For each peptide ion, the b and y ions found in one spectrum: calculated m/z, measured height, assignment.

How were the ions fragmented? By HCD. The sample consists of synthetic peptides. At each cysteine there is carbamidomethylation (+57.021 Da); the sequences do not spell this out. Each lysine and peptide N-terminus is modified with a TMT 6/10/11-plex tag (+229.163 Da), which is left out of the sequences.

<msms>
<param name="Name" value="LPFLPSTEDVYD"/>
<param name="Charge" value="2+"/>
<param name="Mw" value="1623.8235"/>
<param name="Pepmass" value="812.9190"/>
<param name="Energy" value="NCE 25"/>
<moz>297.1081 343.2543 396.1765 587.3754 700.4595 884.5443 925.3785 985.5920 1038.4626 1114.6345 1229.6615 1282.5837 1328.7300</moz>
<h>400 130 20 120 999 70 90 40 20 50 320 20 320</h>
<ann>"y2" "b1" "y3" "b3" "b4" "b6" "y8" "b7" "y9" "b8" "b9" "y11" "b10"</ann>
</msms>

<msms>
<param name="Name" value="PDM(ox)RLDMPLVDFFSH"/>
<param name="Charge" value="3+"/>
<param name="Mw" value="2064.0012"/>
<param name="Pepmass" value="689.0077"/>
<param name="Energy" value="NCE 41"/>
<moz>156.0768 243.1088 373.1968 390.1772 442.2499 487.2523 537.2456 552.7726 652.2725 657.8410 707.3752 751.3409 764.8887 838.4229</moz>
<h>999 350 10 50 310 140 40 70 20 80 20 20 170 20</h>
<ann>"y1" "y2" "b4^2" "y3" "b2" "b6^2" "y4" "b7^2" "y5" "b9^2" "b10^2" "y6" "b11^2" "b12^2"</ann>
</msms>

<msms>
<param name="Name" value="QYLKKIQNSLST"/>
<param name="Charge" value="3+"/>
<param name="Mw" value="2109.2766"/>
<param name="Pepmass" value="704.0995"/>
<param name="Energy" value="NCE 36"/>
<moz>120.0655 207.0975 358.2288 496.3207 634.3762 674.9496 731.4916 738.9611 795.5032 852.5424 877.0349 896.0584 952.6005 991.6341 996.1165 1119.6571 1476.9150</moz>
<h>375 500 999 312 437 749 562 125 937 874 562 999 250 187 62 250 62</h>
<ann>"y1" "y2" "b1" "b4^2" "b3" "b5^2" "b6^2" "y9^2" "y10^2" "b8^2" "y11^2" "b9^2" "b10^2" "b4" "b11^2" "y8" "y9"</ann>
</msms>

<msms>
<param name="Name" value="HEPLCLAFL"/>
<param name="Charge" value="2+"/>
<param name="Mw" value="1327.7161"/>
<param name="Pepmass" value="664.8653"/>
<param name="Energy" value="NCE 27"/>
<moz>132.1019 279.1703 350.2074 353.7079 367.2291 433.7232 463.2915 490.2653 496.2717 525.7838 599.3181 706.4086 866.4392 979.5233 1050.5604</moz>
<h>10 340 20 70 40 779 10 889 150 999 70 80 70 50 160</h>
<ann>"y1" "y2" "y3" "b4^2" "b1" "b5^2" "y4" "b6^2" "b2" "b7^2" "b8^2" "b4" "b5" "b6" "b7"</ann>
</msms>

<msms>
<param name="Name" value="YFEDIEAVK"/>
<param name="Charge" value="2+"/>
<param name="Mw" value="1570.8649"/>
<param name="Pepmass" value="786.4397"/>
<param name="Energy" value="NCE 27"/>
<moz>376.2757 393.2336 475.3441 540.3019 546.3813 669.3445 675.4238 784.3715 788.5079 897.4556 903.5349 1026.4982 1032.5775 1097.5353 1179.6459 1196.6036</moz>
<h>759 549 240 220 440 300 310 999 719 160 190 250 120 160 210 150</h>
<ann>"y1" "b1" "y2" "b2" "y3" "b3" "y4" "b4" "y5" "b5" "y6" "b6" "y7" "b7" "y8" "b8"</ann>
</msms>